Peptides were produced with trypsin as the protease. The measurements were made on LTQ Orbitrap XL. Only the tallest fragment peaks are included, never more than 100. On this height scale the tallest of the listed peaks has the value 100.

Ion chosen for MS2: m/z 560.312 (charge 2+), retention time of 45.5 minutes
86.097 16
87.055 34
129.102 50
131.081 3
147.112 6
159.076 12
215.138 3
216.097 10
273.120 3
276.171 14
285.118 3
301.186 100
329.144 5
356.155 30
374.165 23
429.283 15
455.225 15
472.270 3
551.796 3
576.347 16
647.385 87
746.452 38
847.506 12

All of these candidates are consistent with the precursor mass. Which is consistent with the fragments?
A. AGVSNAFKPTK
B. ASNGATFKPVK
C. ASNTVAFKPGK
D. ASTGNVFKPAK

C, i.e. ASNTVAFKPGK. Looking at matched b and y ions, we get 1 for A, 4 for B, 10 for C and 2 for D.

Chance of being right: 0.99
Labelled peaks: 87.055 is immonium N | 129.102 is y1-H2O+ | 131.081 is a2+ | 147.112 is y1+ | 159.076 is b2+ | 216.097 is internal-NT | 273.120 is b3+ | 276.171 is internal-FK | 301.186 is y3+ | 356.155 is b4-H2O+ | 374.165 is b4+ | 429.283 is y4+ | 455.225 is b5-H2O+ | 472.270 is y9-H2O++ | 551.796 is prec-NH3++ | 576.347 is y5+ | 647.385 is y6+ | 746.452 is y7+ | 847.506 is y8+